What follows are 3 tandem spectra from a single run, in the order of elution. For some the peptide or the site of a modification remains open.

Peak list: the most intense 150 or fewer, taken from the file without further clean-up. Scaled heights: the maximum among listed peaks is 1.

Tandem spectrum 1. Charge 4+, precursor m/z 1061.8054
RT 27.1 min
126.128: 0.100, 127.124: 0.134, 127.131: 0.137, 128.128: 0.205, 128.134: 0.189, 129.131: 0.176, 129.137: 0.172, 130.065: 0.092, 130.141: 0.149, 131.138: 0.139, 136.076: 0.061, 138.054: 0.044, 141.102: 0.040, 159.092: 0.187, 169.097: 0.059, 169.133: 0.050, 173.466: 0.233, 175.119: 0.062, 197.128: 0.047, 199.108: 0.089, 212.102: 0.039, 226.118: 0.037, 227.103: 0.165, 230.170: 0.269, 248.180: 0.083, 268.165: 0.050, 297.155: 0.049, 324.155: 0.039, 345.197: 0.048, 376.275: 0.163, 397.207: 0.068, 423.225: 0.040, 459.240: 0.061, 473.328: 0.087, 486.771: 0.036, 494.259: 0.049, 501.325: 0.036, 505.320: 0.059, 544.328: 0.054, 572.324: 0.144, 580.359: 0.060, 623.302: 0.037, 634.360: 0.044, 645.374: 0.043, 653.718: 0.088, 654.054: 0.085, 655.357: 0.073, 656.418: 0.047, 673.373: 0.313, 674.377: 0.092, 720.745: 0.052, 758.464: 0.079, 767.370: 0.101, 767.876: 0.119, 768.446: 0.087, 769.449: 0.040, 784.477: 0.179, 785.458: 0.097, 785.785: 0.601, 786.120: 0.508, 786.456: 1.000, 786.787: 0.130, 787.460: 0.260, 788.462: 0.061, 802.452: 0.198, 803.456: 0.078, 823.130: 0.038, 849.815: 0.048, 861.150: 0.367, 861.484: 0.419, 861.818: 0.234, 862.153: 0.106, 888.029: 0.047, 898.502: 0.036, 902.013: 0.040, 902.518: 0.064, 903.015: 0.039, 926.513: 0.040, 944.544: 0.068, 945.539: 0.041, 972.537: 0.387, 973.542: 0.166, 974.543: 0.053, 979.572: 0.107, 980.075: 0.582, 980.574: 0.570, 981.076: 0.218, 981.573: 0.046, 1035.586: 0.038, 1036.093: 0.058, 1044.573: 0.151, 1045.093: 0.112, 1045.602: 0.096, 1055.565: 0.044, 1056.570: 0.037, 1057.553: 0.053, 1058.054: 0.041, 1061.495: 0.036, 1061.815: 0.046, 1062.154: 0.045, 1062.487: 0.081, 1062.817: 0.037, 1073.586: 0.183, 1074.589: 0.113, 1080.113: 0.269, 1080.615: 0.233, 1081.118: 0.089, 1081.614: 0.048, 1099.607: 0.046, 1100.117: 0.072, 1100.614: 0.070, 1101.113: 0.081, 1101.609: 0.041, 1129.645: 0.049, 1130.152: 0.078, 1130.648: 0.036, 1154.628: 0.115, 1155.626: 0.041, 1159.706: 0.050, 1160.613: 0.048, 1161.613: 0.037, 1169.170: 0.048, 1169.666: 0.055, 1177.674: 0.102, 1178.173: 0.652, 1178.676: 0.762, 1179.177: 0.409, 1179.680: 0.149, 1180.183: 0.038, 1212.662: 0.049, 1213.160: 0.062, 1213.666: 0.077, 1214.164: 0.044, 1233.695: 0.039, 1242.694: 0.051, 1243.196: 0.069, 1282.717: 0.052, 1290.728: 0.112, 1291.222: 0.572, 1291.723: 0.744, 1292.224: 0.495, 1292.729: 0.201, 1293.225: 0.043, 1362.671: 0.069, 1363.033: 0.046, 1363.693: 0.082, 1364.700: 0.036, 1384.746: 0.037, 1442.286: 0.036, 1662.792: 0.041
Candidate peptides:
1. [+229.1629]-DNLTLWTSSDNGEPEPVAEPSK[+229.1629]EEK[+229.1629]PAEEK[+229.1629] with an M+1 precursor | leaning
2. [+229.1629]-DNLTLWTSSDN[+0.9840]GEPEPVAEPSK[+229.1629]EEK[+229.1629]PAEEK[+229.1629] | doubtful
From protein: 14-3-3 domain-containing protein (CTHT_0054160, G0SBN0)
Ions assigned (best match):
126.128	reporter
127.124	reporter
127.131	reporter
128.128	reporter
128.134	reporter
129.131	reporter
129.137	reporter
130.141	reporter
131.138	reporter
141.102	int. PA-CO
159.092	imm(W)
169.097	int. PA
169.133	int. PV-CO
197.128	int. PV
199.108	int. EP-CO
227.103	int. EP
230.170	whole tag
268.165	int. PVA
324.155	int. PEP
345.197	b1
376.275	y1
397.207	int. EPVA
423.225	int. PEPV
459.240	b2
494.259	int. PEPVA
505.320	y2
544.328	a3
572.324	b3
580.359	y6^2
623.302	int. PEPVAE
634.360	y3
645.374	a4
653.718	y11^3
654.054	y11^3 iso1
655.357	b4-H2O
673.373	b4
674.377	b4 iso1
758.464	a5
768.446	b5-H2O
769.449	b5-H2O iso1
785.785	y15^3
786.120	y15^3 iso1
786.456	b5
787.460	b5 iso1
788.462	b5 iso2
802.452	y5
803.456	y5 iso1
861.150	y17^3
861.484	y17^3 iso1
861.818	y17^3 iso2
862.153	y17^3 iso3
888.029	y9^2
944.544	a6
945.539	a6 iso1
972.537	b6
973.542	b6 iso1
974.543	b6 iso2
980.075	y11^2
980.574	y11^2 iso1
981.076	y11^2 iso2
981.573	y11^2 iso3
1035.586	y12-H2O^2
1036.093	y12-H2O^2 iso1
1055.565	b7-H2O
1056.570	b7-H2O iso1
1057.553	y23^3
1073.586	b7
1074.589	b7 iso1
1080.113	y13^2
1080.615	y13^2 iso1
1081.118	y13^2 iso2
1081.614	y13^2 iso3
1129.645	y14^2
1130.152	y14^2 iso1
1130.648	y14^2 iso2
1159.706	y6
1160.613	b8
1161.613	b8 iso1
1169.170	y15-H2O^2
1169.666	y15-H2O^2 iso1
1178.173	y15^2
1178.676	y15^2 iso1
1179.177	y15^2 iso2
1179.680	y15^2 iso3
1233.695	y16-H2O^2
1242.694	y16^2
1243.196	y16^2 iso1
1282.717	y17-NH3^2
1291.222	y17^2
1291.723	y17^2 iso1
1292.224	y17^2 iso2
1292.729	y17^2 iso3
1362.671	b10
1662.792	b13

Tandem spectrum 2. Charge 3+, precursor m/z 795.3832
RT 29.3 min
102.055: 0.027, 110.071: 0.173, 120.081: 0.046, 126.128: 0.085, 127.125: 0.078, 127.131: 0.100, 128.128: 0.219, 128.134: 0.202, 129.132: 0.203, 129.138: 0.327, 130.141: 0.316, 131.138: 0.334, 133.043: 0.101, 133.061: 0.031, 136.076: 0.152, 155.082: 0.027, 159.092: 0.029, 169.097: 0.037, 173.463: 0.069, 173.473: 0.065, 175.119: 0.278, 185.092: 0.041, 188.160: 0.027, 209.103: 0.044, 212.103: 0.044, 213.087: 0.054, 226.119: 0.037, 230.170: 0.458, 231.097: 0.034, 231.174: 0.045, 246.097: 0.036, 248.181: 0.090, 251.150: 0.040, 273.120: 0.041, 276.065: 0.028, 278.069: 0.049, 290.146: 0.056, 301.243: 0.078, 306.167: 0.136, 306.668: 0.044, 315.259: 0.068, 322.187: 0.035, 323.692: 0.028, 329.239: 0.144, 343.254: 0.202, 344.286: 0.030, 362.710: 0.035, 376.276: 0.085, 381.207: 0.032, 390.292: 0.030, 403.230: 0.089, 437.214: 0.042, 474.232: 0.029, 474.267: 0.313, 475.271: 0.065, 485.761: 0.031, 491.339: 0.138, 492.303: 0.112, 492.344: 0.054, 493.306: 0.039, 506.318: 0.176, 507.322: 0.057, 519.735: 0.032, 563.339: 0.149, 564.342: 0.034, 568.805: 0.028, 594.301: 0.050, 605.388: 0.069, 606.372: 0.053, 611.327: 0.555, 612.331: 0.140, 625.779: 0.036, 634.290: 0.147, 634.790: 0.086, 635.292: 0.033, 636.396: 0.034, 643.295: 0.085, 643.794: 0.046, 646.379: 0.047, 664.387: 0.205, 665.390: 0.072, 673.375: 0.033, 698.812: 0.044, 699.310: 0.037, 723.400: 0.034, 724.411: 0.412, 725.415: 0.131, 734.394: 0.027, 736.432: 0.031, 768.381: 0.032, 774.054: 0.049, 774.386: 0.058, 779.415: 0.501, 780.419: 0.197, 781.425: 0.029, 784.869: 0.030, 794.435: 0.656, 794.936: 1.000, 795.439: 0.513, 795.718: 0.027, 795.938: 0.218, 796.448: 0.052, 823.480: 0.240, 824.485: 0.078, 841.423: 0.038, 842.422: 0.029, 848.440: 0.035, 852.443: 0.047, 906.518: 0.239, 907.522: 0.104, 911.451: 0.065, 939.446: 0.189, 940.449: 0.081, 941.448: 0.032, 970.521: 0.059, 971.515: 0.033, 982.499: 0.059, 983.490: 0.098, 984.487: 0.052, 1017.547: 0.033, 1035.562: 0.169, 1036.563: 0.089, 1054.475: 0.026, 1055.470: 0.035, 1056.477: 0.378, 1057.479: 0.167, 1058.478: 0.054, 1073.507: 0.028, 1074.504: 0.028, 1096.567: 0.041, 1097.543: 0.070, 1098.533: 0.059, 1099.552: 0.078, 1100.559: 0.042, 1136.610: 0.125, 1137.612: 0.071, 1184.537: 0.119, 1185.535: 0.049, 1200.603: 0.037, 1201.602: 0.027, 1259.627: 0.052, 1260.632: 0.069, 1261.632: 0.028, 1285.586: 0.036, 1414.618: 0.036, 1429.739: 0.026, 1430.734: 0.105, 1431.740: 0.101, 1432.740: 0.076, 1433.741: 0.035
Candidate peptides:
1. [+229.1629]-LYGTDC[+57.0215]N[+0.9840]QTEM[+15.9949]VIHAIDR with an M+2 precursor | leaning
Ions assigned:
102.055	imm(E)
110.071	imm(H)
126.128	reporter
127.125	reporter
127.131	reporter
128.128	reporter
128.134	reporter
129.132	reporter
129.138	reporter
130.141	reporter
131.138	reporter
133.043	imm(C(cam))
136.076	imm(Y)
175.119	y1
209.103	int. HA
213.087	int. TE-H2O
230.170	whole tag
231.097	int. TE
231.174	whole tag iso1
251.150	int. IH
273.120	y2-NH3
276.065	int. DC[+57.0215]
290.146	y2
306.167	y5^2
306.668	y5^2 iso1
315.259	a1
322.187	int. IHA
343.254	b1
362.710	y6^2
403.230	y3
437.214	int. HAID
474.267	y4
475.271	y4 iso1
485.761	y8^2
506.318	b2
507.322	b2 iso1
563.339	b3
564.342	b3 iso1
594.301	y5-NH3
611.327	y5
612.331	y5 iso1
636.396	a4
646.379	b4-H2O
664.387	b4
665.390	b4 iso1
724.411	y6
725.415	y6 iso1
779.415	b5
780.419	b5 iso1
781.425	b5 iso2
823.480	y7
824.485	y7 iso1
906.518	y8-CH4SO
907.522	y8-CH4SO iso1
911.451	a6
939.446	b6
940.449	b6 iso1
941.448	b6 iso2
970.521	y8
1035.562	y9-CH4SO
1036.563	y9-CH4SO iso1
1054.475	b7
1055.470	b7 iso1
1056.477	b7 iso2
1057.479	b7 iso3
1099.552	y9
1100.559	y9 iso1
1136.610	y10-CH4SO
1137.612	y10-CH4SO iso1
1200.603	y10
1201.602	y10 iso1

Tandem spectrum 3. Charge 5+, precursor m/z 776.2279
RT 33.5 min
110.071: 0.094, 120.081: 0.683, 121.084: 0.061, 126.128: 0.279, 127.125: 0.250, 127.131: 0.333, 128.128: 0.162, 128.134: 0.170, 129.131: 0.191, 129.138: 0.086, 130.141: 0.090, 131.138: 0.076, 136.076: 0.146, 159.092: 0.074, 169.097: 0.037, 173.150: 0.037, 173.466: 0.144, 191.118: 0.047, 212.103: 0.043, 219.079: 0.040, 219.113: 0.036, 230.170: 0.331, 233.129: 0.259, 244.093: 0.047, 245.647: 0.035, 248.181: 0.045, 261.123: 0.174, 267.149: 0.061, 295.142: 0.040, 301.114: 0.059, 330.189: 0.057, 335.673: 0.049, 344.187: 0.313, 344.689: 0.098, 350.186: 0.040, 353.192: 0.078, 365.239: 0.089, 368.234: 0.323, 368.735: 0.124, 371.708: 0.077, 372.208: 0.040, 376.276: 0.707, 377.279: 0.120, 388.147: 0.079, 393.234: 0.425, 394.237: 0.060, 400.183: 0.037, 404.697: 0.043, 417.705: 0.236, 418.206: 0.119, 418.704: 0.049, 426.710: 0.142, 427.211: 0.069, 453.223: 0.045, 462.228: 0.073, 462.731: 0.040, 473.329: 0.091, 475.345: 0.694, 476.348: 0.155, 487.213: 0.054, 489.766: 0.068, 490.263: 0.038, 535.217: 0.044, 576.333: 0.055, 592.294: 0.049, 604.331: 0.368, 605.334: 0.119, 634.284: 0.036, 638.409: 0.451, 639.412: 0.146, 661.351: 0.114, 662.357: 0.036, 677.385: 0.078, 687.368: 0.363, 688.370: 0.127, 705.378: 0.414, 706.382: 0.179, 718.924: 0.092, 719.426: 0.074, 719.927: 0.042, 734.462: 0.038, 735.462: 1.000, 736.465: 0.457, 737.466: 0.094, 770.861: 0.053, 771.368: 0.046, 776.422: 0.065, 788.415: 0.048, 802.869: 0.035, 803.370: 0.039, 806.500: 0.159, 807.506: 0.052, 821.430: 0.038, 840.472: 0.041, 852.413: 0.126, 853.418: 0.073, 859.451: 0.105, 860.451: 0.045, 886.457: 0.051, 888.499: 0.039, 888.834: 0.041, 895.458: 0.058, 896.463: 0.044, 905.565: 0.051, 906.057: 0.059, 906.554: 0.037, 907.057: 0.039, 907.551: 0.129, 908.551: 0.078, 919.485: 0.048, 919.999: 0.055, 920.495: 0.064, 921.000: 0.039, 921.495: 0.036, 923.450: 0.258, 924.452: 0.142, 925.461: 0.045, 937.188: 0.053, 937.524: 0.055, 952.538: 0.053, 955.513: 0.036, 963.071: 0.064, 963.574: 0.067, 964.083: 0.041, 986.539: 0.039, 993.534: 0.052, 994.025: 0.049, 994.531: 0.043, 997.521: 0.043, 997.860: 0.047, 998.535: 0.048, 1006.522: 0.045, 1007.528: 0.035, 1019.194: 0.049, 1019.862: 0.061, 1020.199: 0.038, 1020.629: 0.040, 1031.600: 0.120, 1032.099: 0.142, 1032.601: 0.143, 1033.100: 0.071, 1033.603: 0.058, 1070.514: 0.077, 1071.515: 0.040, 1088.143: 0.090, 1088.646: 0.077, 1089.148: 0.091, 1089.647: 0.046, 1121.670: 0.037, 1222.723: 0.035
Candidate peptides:
1. [+229.1629]-YPNTM[+15.9949]AFFSGNEVIHDLK[+229.1629]NTTLTAPYVK[+229.1629] with an M+2 precursor | leaning
2. [+229.1629]-YPNTM[+15.9949]AFFSGNEVIHDLK[+229.1629]N[+0.9840]TTLTAPYVK[+229.1629] with an M+1 precursor | doubtful
From protein: 1,3-beta-glucanosyltransferase (CTHT_0035460, G0S6S8)
Ions assigned (best match):
110.071	imm(H)
120.081	imm(F)
121.084	imm(F) iso1
126.128	reporter
127.125	reporter
127.131	reporter
128.128	reporter
128.134	reporter
129.131	reporter
129.138	reporter
130.141	reporter
131.138	reporter
136.076	imm(Y)
169.097	int. AP
191.118	int. AF-CO
212.103	int. PN
219.079	int. M[+15.9949]A
219.113	int. AF
230.170	whole tag
233.129	int. PY-CO
244.093	int. NE
261.123	int. PY
267.149	int. FF-CO
295.142	int. FF
301.114	int. GNE
365.239	a1
368.234	y4^2
368.735	y4^2 iso1
376.276	y1
377.279	y1 iso1
388.147	int. SGNE
393.234	b1
394.237	b1 iso1
400.183	int. GNEV
475.345	y2
476.348	y2 iso1
576.333	a3
604.331	b3
605.334	b3 iso1
638.409	y3
639.412	y3 iso1
677.385	a4
687.368	b4-H2O
688.370	b4-H2O iso1
705.378	b4
706.382	b4 iso1
735.462	y4
736.465	y4 iso1
737.466	y4 iso2
788.415	b5-CH4SO
806.500	y5
807.506	y5 iso1
852.413	b5
853.418	b5 iso1
859.451	b6-CH4SO
860.451	b6-CH4SO iso1
895.458	a6
896.463	a6 iso1
907.551	y6
908.551	y6 iso1
923.450	b6
924.452	b6 iso1
925.461	b6 iso2
1006.522	b7-CH4SO
1007.528	b7-CH4SO iso1
1020.629	y7
1070.514	b7
1071.515	b7 iso1
1121.670	y8
1222.723	y9

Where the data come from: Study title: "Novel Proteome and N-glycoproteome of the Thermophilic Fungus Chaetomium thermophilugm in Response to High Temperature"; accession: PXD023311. Organism of origin: Thermochaetoides thermophila. Sample details: strain: CGMCC 3.17990; material: mycelium; medium: CCM medium; time: 3 days growth; temperature: 30, 50 and 55 °C mixed in one TMT set; fraction: 2. For digestion, trypsin was used. MS/MS on Q Exactive Plus, fragmentation by HCD.